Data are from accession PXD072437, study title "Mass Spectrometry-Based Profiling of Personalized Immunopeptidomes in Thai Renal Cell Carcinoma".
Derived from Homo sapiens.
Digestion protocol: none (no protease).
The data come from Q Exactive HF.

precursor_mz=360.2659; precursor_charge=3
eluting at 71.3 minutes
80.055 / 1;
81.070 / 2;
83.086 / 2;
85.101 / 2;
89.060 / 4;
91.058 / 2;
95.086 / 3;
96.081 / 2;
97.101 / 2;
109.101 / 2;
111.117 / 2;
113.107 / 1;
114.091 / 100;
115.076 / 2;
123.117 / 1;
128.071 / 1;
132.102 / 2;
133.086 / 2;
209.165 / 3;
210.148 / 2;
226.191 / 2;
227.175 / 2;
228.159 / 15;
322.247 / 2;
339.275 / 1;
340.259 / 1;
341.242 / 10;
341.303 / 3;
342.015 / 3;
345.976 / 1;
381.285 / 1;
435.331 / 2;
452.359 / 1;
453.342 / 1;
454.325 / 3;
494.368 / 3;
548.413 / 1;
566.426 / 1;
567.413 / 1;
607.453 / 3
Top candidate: [Acetyl]-LLLLLLLLL
Est. probability: 0.20
Other candidates: [Acetyl]-IILLLLLII (0.05); anything else (0.75)
Neutral mass: 1077.776 Da
Peaks accounted for under the best match:
ion	m/z
y1-H2O	114.091
y1	132.102
y2-H2O	227.175
y3-H2O	340.259
y4-H2O	453.342